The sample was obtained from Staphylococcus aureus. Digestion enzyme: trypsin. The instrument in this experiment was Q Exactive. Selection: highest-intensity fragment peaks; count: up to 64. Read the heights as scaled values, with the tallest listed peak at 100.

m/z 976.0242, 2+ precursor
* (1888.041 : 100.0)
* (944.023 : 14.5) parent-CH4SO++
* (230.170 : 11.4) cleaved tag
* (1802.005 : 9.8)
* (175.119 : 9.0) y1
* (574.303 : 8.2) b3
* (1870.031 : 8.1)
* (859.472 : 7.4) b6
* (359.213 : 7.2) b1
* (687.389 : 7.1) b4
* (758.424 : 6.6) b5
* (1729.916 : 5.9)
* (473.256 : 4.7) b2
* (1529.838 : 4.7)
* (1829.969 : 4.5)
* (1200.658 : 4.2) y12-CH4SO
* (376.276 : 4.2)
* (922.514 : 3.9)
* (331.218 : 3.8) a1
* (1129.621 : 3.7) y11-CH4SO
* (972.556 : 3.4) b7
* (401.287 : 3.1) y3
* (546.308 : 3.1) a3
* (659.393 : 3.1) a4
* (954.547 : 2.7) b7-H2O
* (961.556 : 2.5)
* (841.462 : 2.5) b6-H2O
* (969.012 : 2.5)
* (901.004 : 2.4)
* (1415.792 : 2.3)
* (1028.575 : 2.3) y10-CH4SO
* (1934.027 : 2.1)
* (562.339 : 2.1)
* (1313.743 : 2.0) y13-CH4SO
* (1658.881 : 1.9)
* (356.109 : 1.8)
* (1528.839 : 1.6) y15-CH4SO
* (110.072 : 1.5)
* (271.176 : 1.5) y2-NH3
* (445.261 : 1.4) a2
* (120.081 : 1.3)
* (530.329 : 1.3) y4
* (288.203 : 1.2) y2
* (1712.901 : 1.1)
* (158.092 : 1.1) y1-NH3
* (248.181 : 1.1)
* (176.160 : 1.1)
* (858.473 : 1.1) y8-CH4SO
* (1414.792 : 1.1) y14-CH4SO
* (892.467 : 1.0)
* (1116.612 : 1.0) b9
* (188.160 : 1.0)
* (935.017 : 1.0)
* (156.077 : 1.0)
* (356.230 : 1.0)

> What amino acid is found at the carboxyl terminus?
Residue: arginine (R).

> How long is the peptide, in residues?
16 residues.

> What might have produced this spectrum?
[+229.1629]-ENTLATIGSSAM[+15.9949]EILR
Confidence in the match: 99%

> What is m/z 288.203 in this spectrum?
m/z 288.203 is due to y2, that is, the last 2 residues (LR), charge 1+.

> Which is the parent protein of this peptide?
DeoR family transcriptional regulator (fruR, A0A0D6G8U7), residues 147 to 162 (other genes whose proteins hold it: 3).

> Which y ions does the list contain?
y1, y2, y3 and y4.

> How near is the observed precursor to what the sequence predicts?
Since the calculated m/z is 976.0220, the error works out to +2.2 ppm.